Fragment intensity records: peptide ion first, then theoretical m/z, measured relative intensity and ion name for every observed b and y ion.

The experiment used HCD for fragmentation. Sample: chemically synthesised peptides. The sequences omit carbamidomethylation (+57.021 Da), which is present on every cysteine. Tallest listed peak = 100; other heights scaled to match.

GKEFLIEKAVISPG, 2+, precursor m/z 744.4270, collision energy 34
173.09   100.0 y(2);
186.12   18.3 b(2);
260.12   34.1 y(3);
315.17   12.8 b(3);
373.21   0.3 y(4);
462.23   7.1 b(4);
472.28   0.4 y(5);
473.27   0.5 b(8)²⁺;
508.79   2.9 b(9)²⁺;
543.31   1.0 y(6);
558.33   1.7 b(10)²⁺;
575.32   10.2 b(5);
614.87   0.6 b(11)²⁺;
658.38   1.0 b(12)²⁺;
671.41   1.6 y(7);
688.40   9.5 b(6);
800.45   2.0 y(8);
817.45   5.0 b(7);
913.54   1.6 y(9);
945.54   3.2 b(8);
1016.58   8.8 b(9);
1026.62   0.7 y(10);
1115.65   8.5 b(10);
1173.69   0.4 y(11);
1228.73   4.9 b(11);
1315.76   4.3 b(12)

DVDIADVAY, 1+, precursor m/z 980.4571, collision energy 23
215.10   1.5 b(2);
253.12   2.2 y(2);
330.13   14.7 b(3);
352.19   0.8 y(3);
443.21   24.9 b(4);
467.21   1.7 y(4);
514.25   37.6 b(5);
538.25   5.5 y(5);
629.28   66.6 b(6);
651.33   2.2 y(6);
728.35   100.0 b(7);
766.36   1.0 y(7);
799.38   59.0 b(8)

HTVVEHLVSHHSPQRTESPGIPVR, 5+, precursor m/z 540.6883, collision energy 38
175.12   47.2 y(1);
186.12   25.6 y(3)²⁺;
235.12   1.4 b(6)³⁺;
239.11   35.7 b(2);
274.19   15.8 y(2);
319.70   6.4 y(6)²⁺;
338.18   15.5 b(3);
352.18   38.3 b(6)²⁺;
371.24   100.0 y(3);
408.72   10.5 b(7)²⁺;
426.22   1.8 b(11)³⁺;
437.25   17.6 b(4);
446.25   1.1 y(12)³⁺;
455.23   4.5 b(12)³⁺;
458.26   3.8 b(8)²⁺;
484.32   4.5 y(4);
501.77   5.5 b(9)²⁺;
520.95   6.9 y(14)³⁺;
556.31   12.6 y(10)²⁺;
566.29   32.7 b(5);
566.63   4.1 y(15)³⁺;
570.30   4.8 b(10)²⁺;
582.30   1.5 b(15)³⁺;
595.64   3.9 y(16)³⁺;
620.34   3.6 y(11)²⁺;
628.67   4.0 y(17)³⁺;
638.40   16.9 y(6);
659.00   1.9 b(17)³⁺;
666.36   7.4 y(18)³⁺;
668.87   93.8 y(12)²⁺;
682.35   7.7 b(12)²⁺;
688.01   2.3 b(18)³⁺;
703.35   14.5 b(6);
712.05   3.4 y(19)³⁺;
712.39   65.6 y(13)²⁺;
725.43   9.4 y(7);
739.37   5.7 b(20)³⁺;
780.92   23.2 y(14)²⁺;
816.44   5.6 b(7);
849.45   2.8 y(15)²⁺;
892.96   8.6 y(16)²⁺;
915.50   5.7 b(8);
942.50   5.2 y(17)²⁺;
955.52   4.4 y(9);
999.04   3.0 y(18)²⁺;
1002.54   5.5 b(9);
1139.60   1.5 b(10)

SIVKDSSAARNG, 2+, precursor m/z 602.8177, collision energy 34
201.12   62.8 b(2);
300.19   8.9 b(3);
453.23   46.1 y(9)²⁺;
488.26   7.1 y(5);
502.76   36.5 y(10)²⁺;
543.31   7.3 b(5);
575.29   14.2 y(6);
662.32   50.0 y(7);
777.35   100.0 y(8);
905.44   66.4 y(9);
1004.51   38.7 y(10)

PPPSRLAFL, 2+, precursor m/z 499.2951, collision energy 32
132.10   6.3 y(1);
195.11   5.2 b(2);
279.17   2.7 y(2);
360.21   0.6 b(7)²⁺;
402.24   14.3 y(7)²⁺;
433.75   1.0 b(8)²⁺;
450.77   80.2 y(8)²⁺;
619.39   0.8 y(5);
706.42   5.7 y(6);
719.42   1.3 b(7);
803.48   100.0 y(7);
866.49   1.7 b(8);
900.53   52.2 y(8)

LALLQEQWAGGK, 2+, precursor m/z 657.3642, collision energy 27
147.11   3.6 y(1);
185.13   73.7 b(2);
204.13   7.7 y(2);
261.16   30.0 y(3);
298.21   100.0 b(3);
323.67   0.2 y(6)²⁺;
332.19   23.8 y(4);
411.30   15.2 b(4);
452.22   14.0 y(8)²⁺;
508.76   18.7 y(9)²⁺;
518.27   21.7 y(5);
539.36   5.4 b(5);
565.30   25.3 y(10)²⁺;
600.82   4.8 y(11)²⁺;
646.33   20.4 y(6);
668.40   3.3 b(6);
775.37   53.7 y(7);
796.46   2.1 b(7);
903.43   86.2 y(8);
982.54   2.5 b(8);
1016.52   57.3 y(9);
1053.57   2.6 b(9);
1110.59   0.9 b(10);
1129.60   23.8 y(10);
1167.62   0.5 b(11);
1200.64   6.3 y(11)

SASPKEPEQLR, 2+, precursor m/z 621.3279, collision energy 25
159.08   6.9 b(2);
175.12   4.4 y(1);
246.11   7.2 b(3);
288.20   1.3 y(2);
343.16   0.9 b(4);
416.26   4.4 y(3);
450.25   5.2 y(7)²⁺;
471.26   2.0 b(5);
498.78   100.0 y(8)²⁺;
534.27   0.4 b(10)²⁺;
542.29   57.8 y(9)²⁺;
577.81   3.1 y(10)²⁺;
600.30   18.7 b(6);
642.36   41.8 y(5);
771.40   18.7 y(6);
826.39   2.8 b(8);
899.49   4.7 y(7);
954.45   0.7 b(9);
996.55   12.5 y(8);
1067.54   2.0 b(10);
1083.58   2.9 y(9)

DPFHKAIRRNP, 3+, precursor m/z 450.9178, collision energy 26
116.07   5.4 y(1);
213.09   10.7 b(2);
328.20   0.9 y(5)²⁺;
360.16   2.3 b(3);
363.72   6.8 y(6)²⁺;
427.77   23.5 y(7)²⁺;
496.30   100.0 y(8)²⁺;
497.21   1.9 b(4);
561.32   6.4 b(9)²⁺;
569.83   95.2 y(9)²⁺;
618.36   11.1 y(10)²⁺

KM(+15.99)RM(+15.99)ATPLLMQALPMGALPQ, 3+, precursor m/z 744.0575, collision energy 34
147.08   22.6 y(1);
244.13   100.0 y(2);
357.21   10.1 y(3);
537.79   4.6 b(9)²⁺;
603.31   4.9 b(10)²⁺;
667.34   11.9 b(11)²⁺;
702.86   21.6 b(12)²⁺;
759.40   16.9 b(13)²⁺;
873.45   5.0 b(15)²⁺;
901.96   3.2 b(16)²⁺;
937.48   6.0 b(17)²⁺;
1074.58   4.4 b(9);
1517.80   4.9 b(13)